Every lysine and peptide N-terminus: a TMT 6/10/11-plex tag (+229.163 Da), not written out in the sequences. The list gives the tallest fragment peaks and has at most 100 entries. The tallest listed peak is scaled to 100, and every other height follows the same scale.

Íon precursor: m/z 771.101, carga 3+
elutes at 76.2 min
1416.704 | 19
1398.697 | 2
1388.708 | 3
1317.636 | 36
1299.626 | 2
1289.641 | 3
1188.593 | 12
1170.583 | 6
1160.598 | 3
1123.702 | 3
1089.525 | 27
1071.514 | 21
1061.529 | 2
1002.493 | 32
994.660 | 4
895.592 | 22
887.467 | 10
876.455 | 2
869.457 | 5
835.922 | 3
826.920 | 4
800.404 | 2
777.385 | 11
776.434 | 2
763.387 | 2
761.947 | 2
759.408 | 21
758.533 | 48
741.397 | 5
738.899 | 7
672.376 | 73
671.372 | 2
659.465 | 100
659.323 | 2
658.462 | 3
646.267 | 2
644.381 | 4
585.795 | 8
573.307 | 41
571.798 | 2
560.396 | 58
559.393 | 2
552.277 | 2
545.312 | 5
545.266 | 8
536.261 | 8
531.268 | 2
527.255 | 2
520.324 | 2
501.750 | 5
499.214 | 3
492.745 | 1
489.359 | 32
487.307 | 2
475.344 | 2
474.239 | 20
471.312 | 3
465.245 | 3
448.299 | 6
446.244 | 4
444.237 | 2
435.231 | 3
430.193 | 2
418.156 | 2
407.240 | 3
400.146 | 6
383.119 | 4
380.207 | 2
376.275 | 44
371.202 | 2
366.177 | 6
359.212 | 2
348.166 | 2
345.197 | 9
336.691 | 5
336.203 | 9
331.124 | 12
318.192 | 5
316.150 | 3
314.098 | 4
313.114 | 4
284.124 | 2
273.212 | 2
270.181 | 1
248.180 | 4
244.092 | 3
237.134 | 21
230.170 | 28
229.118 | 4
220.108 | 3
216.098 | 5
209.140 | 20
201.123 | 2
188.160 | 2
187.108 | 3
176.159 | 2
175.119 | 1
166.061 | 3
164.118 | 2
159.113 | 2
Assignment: DEVVSQDSVEVHVVALK 0.99
Chemical formula: C96[13C]8H173N23[15N]2O33
Monoisotopic mass: 2310.2837 Da
Intensity explained: 87%
Bond coverage: 16 of 16
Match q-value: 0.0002
Protein: Nuclear pore membrane glycoprotein 210 (Gp210, A1Z6H7)
Taxon: Drosophila melanogaster
Measured neutral mass: 2310.281 Da
Ions assigned: int(VS-CO) (159.113), int(VS) (187.108), int(EV-CO) (201.123), int(VH-CO) (209.140), int(SQ) (216.098), int(EV) (229.118), whole tag (230.170), int(VH) (237.134), int(QD) (244.092), int(VVA) (270.181), int(SQD-H2O) (313.114), int(SVE) (316.150), int(SQD) (331.124), int(VHV) (336.203), b_1+ (345.197), int(EVH-H2O) (348.166), int(EVH) (366.177), y_1+ (376.275), int(HVVA) (407.240), int(SQDS) (418.156), int(VSQD) (430.193), a_2+ (446.244), y_6++ (448.299), int(VEVH) (465.245), b_2+ (474.239), y_2+ (489.359), a_3+ (545.312), y_3+ (560.396), b_3+ (573.307), a_4+ (644.381), y_4+ (659.465), b_4+ (672.376), b_5-H2O+ (741.397), y_5+ (758.533), b_5+ (759.408), b_12++ (777.385), b_13++ (826.920), b_6-H2O+ (869.457), b_14++ (876.455), b_6+ (887.467), y_6+ (895.592), y_7+ (994.660), b_7+ (1002.493), a_8+ (1061.529), b_8-H2O+ (1071.514), b_8+ (1089.525), y_8+ (1123.702), a_9+ (1160.598), b_9-H2O+ (1170.583), b_9+ (1188.593), a_10+ (1289.641), b_10-H2O+ (1299.626), b_10+ (1317.636), a_11+ (1388.708), b_11-H2O+ (1398.697), b_11+ (1416.704)

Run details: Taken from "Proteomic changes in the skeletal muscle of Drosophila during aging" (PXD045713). The sample analysed here came from Drosophila melanogaster. Experimental condition: run type: fraction series; strain: w1118; material: thorax (skeletal muscle), male; mixed conditions: age 1 week and 8 weeks; fraction: 8. The digesting enzyme was trypsin. Fragmentation was carried out by HCD, with Orbitrap Fusion as the instrument.